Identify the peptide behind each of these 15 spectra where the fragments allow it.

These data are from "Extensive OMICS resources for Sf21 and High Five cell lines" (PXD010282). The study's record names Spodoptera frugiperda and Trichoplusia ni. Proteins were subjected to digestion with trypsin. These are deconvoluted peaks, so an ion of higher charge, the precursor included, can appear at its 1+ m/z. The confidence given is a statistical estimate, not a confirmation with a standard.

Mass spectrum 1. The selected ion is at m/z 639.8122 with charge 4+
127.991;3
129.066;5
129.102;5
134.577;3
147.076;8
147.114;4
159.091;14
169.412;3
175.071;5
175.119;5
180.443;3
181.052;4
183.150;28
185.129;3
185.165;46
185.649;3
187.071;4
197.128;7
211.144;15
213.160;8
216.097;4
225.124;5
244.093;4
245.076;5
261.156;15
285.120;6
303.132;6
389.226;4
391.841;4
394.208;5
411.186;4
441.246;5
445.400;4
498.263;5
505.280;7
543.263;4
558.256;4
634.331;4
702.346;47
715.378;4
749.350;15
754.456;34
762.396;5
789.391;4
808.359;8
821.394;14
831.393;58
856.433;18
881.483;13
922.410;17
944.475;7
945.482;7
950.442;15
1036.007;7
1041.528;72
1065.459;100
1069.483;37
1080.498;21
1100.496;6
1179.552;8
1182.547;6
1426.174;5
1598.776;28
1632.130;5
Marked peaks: y1 = 175.119; y3 = 498.263; y5 = 702.346; y6 = 831.393; y7 = 944.475; y8 = 1041.528; y13 = 1598.776; y14^2+ = 856.433; b2 = 175.071; b3 = 303.132; b3-18 = 285.120; b14-18^2+ = 749.350; b21-18^2+ = 1182.547; a2 = 147.076; internal AGD = 244.093; Imm-W = 159.091; y7 13C = 945.482
Top hit: SSQLAGDWLGKEDQPLEGFHWR
Certainty: fairly confident
Other contenders: n/a
Matched intensity: 37%; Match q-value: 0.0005; Protein match: Atlastin-like isoform X1 (LOC113501762, A0A7E5WDP5); Taxon: Trichoplusia ni; Order not shown by the fragments: L4-W8, G10-Q14, G18-F19, H20-W21

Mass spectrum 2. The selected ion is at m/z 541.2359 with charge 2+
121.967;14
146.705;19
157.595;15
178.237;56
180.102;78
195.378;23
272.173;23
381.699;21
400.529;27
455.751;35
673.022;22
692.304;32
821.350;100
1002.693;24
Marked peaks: y7 = 692.304; y8 = 821.350
Top hit: LM(+15.99)EGGMDANK
Certainty: tentative
Other contenders: n/a

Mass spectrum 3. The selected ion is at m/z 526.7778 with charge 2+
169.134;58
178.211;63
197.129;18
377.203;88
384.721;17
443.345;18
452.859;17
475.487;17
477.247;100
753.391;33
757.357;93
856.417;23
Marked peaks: y6 = 757.357; y7 = 856.417; y8^2+ = 477.247; b2 = 197.129; a2 = 169.134
Top hit: VPVNDPQQR
Certainty: fairly confident
Other contenders: n/a
Matched intensity: 54%; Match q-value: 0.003; Protein match: Uncharacterized protein LOC113494251 (LOC113494251, A0A7E5VJ41); Taxon: Trichoplusia ni; Order not shown by the fragments: N4-R9

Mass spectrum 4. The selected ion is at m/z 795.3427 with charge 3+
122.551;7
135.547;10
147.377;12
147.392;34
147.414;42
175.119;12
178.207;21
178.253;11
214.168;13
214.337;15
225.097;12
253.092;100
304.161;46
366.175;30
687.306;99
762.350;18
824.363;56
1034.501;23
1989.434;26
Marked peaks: y1 = 175.119; y2 = 304.161; y6 = 687.306; y7 = 824.363; y9 = 1034.501; b2 = 253.092; b3 = 366.175; a2 = 225.097
Top hit: DHINM(+15.99)M(+15.99)GFSGNNPLHGPNDER
Certainty: fairly confident
Other contenders: n/a
Matched intensity: 64%; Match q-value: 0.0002; Protein match: Purine nucleoside phosphorylase (LOC113496055, A0A7E5VS26); Taxon: Trichoplusia ni; Order not shown by the fragments: D1-H2, N4-N12, P13-L14, G16-D19

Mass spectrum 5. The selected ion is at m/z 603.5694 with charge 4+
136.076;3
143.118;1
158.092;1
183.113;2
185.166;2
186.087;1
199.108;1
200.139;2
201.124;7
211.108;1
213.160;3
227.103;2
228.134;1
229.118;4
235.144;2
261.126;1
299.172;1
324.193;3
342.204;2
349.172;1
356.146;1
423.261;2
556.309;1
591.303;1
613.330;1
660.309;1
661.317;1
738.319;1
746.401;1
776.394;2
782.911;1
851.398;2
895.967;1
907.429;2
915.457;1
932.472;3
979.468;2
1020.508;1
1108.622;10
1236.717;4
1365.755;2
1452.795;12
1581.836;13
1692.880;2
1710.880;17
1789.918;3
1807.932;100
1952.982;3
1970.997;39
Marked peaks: y10 = 1108.622; y11 = 1236.717; y12 = 1365.755; y13 = 1452.795; y14 = 1581.836; y15 = 1710.880; y16 = 1807.932; y17 = 1970.997; b2 = 229.118; b3 = 342.204; y1-17 = 158.092; y14-17^2+ = 782.911; y15-18 = 1692.880; y16-18 = 1789.918; y17-18 = 1952.982; b2-18 = 211.108; b3-18 = 324.193; b4-18 = 423.261; a2 = 201.124; internal VI-28 = 185.166; internal PE-28 = 199.108; internal LN-28 = 200.139; internal VI = 213.160; internal PE = 227.103; internal LN = 228.134; internal YP = 261.126; internal PEE = 356.146; Imm-Y = 136.076
Top hit: EVIVYPEESEKPPLGEGLNRR
Certainty: confident
Other contenders: n/a
Matched intensity: 88%; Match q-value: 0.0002; Protein match: Nuclear pore complex protein Nup98-Nup96 (LOC113508908, A0A7E5X573); Taxon: Trichoplusia ni; Order not shown by the fragments: E1-V2, P12-R21

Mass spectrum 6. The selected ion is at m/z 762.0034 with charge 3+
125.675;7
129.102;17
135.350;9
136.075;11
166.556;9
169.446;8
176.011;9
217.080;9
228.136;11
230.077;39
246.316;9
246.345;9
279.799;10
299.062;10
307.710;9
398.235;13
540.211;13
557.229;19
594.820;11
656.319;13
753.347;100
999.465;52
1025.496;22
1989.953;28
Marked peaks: y9 = 999.465; b2 = 230.077; b7 = 557.229; b7-17 = 540.211
Top hit: DNAGGAAQAGDNAATPPINTDDLD
Certainty: tentative
Other contenders: n/a

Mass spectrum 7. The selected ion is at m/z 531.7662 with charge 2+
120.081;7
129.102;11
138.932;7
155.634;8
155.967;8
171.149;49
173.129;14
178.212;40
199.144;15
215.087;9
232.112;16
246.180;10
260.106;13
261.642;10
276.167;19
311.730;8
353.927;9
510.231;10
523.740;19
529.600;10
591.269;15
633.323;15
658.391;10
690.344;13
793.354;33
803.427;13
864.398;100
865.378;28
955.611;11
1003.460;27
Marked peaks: y2 = 276.167; y5 = 633.323; y6 = 793.354; y7 = 864.398; b2 = 199.144; a2 = 171.149
Top hit: VVAC(+57.02)EIDTR
Certainty: confident
Other contenders: n/a
Matched intensity: 41%; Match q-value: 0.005; Order not shown by the fragments: E5-D7, T8-R9

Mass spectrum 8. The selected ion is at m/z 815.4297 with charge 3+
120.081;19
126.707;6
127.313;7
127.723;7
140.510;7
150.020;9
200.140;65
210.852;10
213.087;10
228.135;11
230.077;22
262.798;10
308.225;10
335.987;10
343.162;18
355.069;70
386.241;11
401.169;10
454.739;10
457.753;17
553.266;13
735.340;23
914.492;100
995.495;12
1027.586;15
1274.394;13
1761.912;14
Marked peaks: y4 = 386.241; y9 = 914.492; y9^2+ = 457.753; y10 = 1027.586; y16 = 1761.912; b2 = 228.135; b3 = 343.162; b5-17 = 553.266; a2 = 200.140; internal PD = 213.087; internal DN = 230.077; internal PSDT = 401.169; internal PDFFLD = 735.340; Imm-F = 120.081
Top hit: NLDNLLPDFFLDLPSDTKPAAK
Certainty: fairly confident
Other contenders: n/a
Matched intensity: 66%; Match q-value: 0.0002; Protein match: Hydroxysteroid dehydrogenase-like protein 2 (LOC113494723, A0A7E5VL99); Taxon: Trichoplusia ni; Order not shown by the fragments: N1-L2, N4-L6, P7-D12, P14-K18, P19-K22

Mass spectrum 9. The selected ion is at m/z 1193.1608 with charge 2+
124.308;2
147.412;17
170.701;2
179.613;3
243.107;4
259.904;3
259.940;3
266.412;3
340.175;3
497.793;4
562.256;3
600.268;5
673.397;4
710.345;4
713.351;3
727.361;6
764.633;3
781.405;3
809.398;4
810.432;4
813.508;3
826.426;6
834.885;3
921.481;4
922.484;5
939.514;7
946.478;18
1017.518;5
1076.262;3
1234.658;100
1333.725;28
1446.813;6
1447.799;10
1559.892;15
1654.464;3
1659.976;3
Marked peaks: y7 = 673.397; y8 = 810.432; y12 = 1234.658; y13 = 1333.725; y14 = 1446.813; y15 = 1559.892; b6 = 727.361; b7 = 826.426; b8 = 939.514; b13 = 1447.799; y9-17 = 921.481; b6-17 = 710.345; b7-17 = 809.398; b8-17 = 922.484; internal NQ = 243.107
Top hit: LLEENQVLIVPAQQHDGLVAAK
Certainty: fairly confident
Other contenders: n/a
Matched intensity: 68%; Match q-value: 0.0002; Protein match: Monocarboxylate transporter 12 isoform X1 (LOC113508973, A0A7E5X448); Taxon: Trichoplusia ni; Order not shown by the fragments: L1-Q6, P11-Q13, D16-K22

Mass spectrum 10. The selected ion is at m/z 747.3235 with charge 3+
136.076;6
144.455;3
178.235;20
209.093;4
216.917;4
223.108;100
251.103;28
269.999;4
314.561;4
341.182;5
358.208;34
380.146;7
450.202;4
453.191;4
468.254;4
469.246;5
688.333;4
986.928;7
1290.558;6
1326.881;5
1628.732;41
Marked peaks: y3 = 358.208; y6 = 688.333; y14 = 1628.732; b2 = 251.103; b3 = 380.146; y3-17 = 341.182; y4-18 = 468.254; y4-17 = 469.246; y11-17 = 1290.558; y17-17^2+ = 986.928; a2 = 223.108; Imm-Y = 136.076
Top hit: SYEMTPSHQQSFESDQPNK
Certainty: fairly confident
Other contenders: n/a
Matched intensity: 83%; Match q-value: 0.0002; Protein match: Uncharacterized protein LOC113502899 isoform X1 (LOC113502899, A0A7E5WI57); Taxon: Trichoplusia ni; Order not shown by the fragments: S1-Y2, M4-T5, P6-E13, S14-Q16, P17-K19

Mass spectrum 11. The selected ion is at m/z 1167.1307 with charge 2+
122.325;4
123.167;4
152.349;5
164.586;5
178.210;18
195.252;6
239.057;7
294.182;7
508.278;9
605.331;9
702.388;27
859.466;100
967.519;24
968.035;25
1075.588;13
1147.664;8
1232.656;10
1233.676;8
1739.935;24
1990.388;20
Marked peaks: y7 = 859.466; y10 = 1232.656; y15 = 1739.935; y17^2+ = 967.519; internal PPV = 294.182; internal PPVVD = 508.278; internal PPPVVD = 605.331
Top hit: LQASPPPPVVDPYIPPVYQQK
Certainty: tentative
Other contenders: n/a

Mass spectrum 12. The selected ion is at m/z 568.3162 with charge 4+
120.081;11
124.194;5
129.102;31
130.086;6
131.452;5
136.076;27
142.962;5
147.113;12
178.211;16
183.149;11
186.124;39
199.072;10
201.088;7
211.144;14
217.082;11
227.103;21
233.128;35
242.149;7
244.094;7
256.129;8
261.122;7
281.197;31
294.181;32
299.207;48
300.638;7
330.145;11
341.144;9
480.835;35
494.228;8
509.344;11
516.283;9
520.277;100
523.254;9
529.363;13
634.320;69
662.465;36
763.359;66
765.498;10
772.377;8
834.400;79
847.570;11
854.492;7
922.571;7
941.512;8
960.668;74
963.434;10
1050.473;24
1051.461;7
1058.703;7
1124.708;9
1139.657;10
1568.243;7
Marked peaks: y1 = 147.113; y2 = 294.181; y4 = 520.277; y5 = 634.320; y6 = 763.359; y7 = 834.400; y8 = 963.434; y9 = 1050.473; b2 = 186.124; b3 = 299.207; b5 = 509.344; b8 = 847.570; b9 = 960.668; b9^2+ = 480.835; b10^2+ = 529.363; y1-18 = 129.102; y1-17 = 130.086; b3-18 = 281.197; internal LP-28 = 183.149; internal SE-18 = 199.072; internal EA = 201.088; internal LP = 211.144; internal SE = 217.082; internal PE = 227.103; internal PY-28 = 233.128; internal EN = 244.094; internal PY = 261.122; internal ENP = 341.144; internal PLKPII = 662.465; Imm-F = 120.081; Imm-Y = 136.076
Top hit: GKLPLKPIIPYSEAENPEFK
Certainty: confident
Other contenders: n/a
Matched intensity: 84%; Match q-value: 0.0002; Protein match: 28S ribosomal protein S30, mitochondrial (LOC113503435, A0A7E5WKH0); Taxon: Trichoplusia ni; Order not shown by the fragments: G1-K2, P4-L5, K6-I8, P17-E18

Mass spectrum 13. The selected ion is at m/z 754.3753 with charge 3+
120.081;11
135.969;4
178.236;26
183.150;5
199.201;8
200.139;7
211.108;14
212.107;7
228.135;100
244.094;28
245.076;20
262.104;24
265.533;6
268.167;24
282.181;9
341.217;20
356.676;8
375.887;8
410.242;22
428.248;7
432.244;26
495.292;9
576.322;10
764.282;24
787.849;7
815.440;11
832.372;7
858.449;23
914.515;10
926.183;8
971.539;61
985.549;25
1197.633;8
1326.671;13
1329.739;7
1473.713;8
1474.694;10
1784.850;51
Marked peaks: y2 = 262.104; y6 = 764.282; b2 = 228.135; b3 = 341.217; b4 = 428.248; y2-18 = 244.094; y2-17 = 245.076; b2-17 = 211.108; b4-18 = 410.242; a2 = 200.139; internal PGI = 268.167; internal PGILN = 495.292
Top hit: VQLSVPGILNPHELPEEM(+15.99)QD
Certainty: fairly confident
Other contenders: n/a
Matched intensity: 44%; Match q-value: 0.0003; Order not shown by the fragments: V1-Q2, V5-L14, P15-M18, Q19-D20

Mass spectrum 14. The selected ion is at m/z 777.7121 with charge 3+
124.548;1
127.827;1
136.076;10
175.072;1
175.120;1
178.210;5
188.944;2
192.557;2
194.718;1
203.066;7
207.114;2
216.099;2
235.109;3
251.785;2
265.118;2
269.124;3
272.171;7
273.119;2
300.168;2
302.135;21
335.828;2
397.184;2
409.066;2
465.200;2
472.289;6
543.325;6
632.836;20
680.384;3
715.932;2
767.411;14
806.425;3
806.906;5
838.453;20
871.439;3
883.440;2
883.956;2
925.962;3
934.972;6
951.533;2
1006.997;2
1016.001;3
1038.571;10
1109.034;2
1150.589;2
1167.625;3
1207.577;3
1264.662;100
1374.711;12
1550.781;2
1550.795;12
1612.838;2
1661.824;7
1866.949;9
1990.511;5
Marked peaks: y1 = 175.120; y2 = 272.171; y4 = 472.289; y5 = 543.325; y6 = 680.384; y7 = 767.411; y8 = 838.453; y9 = 951.533; y10 = 1038.571; y11 = 1167.625; y12 = 1264.662; y12^2+ = 632.836; y15 = 1550.795; y17^2+ = 883.440; y18 = 1866.949; b2 = 203.066; b3 = 302.135; b4 = 465.200; y11-17 = 1150.589; y13-18 = 1374.711; y16-17 = 1661.824; y19-17^2+ = 1006.997; a2 = 175.072; internal SQ = 216.099; internal YT = 265.118; internal SQG = 273.119; Imm-Y = 136.076
Top hit: SDVYTSQGTQPESLASHASLPR
Certainty: confident
Other contenders: n/a
Matched intensity: 80%; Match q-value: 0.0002; Protein match: Transformer-2 protein homolog beta isoform X1 (LOC113491942, A0A7E5V9M5); Taxon: Trichoplusia ni; Order not shown by the fragments: S1-D2, S6-Q7, G8-Q10, S19-L20

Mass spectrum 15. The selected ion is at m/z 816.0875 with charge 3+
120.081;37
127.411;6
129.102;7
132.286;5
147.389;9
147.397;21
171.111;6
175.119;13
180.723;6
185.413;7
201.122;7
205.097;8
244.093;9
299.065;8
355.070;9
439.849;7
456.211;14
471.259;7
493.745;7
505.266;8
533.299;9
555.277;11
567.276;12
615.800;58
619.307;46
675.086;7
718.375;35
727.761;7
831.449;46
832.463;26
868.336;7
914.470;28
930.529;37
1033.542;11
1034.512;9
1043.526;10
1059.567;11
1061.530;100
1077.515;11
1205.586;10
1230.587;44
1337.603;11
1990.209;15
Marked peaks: y4 = 505.266; y5 = 619.307; y6 = 718.375; y7 = 831.449; y8 = 930.529; y9 = 1059.567; b4 = 471.259; b8 = 914.470; b9 = 1061.530; y1-18 = 129.102; b9-18 = 1043.526; internal NE = 244.093; internal PTQE = 456.211; internal PTQEV = 555.277; Imm-F = 120.081
Top hit: KVNELNSEFPTQEVLVNTEQK
Certainty: fairly confident
Other contenders: n/a
Matched intensity: 53%; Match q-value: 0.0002; Protein match: RNA helicase (LOC113494093, A0A7E5VI89); Taxon: Trichoplusia ni; Order not shown by the fragments: K1-E4, L5-E8, P10-Q12, T18-K21